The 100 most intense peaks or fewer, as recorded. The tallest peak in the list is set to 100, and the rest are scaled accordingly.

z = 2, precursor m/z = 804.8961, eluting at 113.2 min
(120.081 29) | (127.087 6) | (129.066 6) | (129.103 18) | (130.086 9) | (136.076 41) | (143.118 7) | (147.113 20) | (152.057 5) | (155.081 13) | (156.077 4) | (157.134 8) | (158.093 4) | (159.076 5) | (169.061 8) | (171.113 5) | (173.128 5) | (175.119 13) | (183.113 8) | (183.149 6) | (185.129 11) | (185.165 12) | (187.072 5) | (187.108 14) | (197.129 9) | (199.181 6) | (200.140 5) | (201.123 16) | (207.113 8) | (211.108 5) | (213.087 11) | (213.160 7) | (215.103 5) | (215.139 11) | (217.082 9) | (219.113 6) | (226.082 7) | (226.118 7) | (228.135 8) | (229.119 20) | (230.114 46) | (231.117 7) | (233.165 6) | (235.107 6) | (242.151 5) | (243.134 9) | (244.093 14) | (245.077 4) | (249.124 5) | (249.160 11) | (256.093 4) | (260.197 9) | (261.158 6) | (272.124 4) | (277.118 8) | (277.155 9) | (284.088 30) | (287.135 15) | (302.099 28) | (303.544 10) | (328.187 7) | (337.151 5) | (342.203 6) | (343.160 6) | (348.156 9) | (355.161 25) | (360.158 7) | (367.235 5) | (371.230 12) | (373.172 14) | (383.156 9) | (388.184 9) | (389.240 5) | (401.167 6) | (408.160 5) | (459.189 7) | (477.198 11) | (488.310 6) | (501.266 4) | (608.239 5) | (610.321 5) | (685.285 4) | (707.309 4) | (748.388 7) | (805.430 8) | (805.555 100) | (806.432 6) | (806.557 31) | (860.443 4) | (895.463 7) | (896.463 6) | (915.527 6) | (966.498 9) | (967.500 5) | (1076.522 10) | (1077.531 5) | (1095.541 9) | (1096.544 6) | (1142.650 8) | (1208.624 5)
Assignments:
mz,ion
147.113,y1 +K
260.197,y2 +I
389.240,y3 +E
488.310,y4 +V
748.388,y6 +EM
895.463,y7 +F
966.498,y8 +A
1095.541,y9 +E
1208.624,y10 +I
187.072,b2 +EG
302.099,b3 +D
401.167,b4 +V
129.103,y1-H2O
130.086,y1-NH3
371.230,y3-H2O
169.061,b2-H2O
284.088,b3-H2O
383.156,b4-H2O
159.076,a2
373.172,a4
272.124,internal-GDV
328.187,internal-DVI
342.203,internal-VIE
348.156,internal-EAF
360.158,internal-EMV
408.160,internal-FEM
477.198,internal-EAFE
120.081,immonium F
896.463,y7 isotope
967.500,y8 isotope
1096.544,y9 isotope
Call: EGDVIEAFEMVEIK (very high)
Chemical formula: C71H113N15O25S; Calculated mass: 1607.7753 Da; Explained intensity: 30%; Backbone bonds with an ion: 11 of 13; Protein's organism: Staphylococcus aureus; Observed mass: 1607.778 Da

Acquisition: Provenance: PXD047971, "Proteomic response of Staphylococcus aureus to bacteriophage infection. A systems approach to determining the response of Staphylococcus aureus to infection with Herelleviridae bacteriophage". The sample was obtained from Staphylococcus aureus. Sample details: strain: SA191REV (sequence type 239); material: cells; medium: LB. Protease: trypsin. For these measurements the instrument was Q Exactive HF.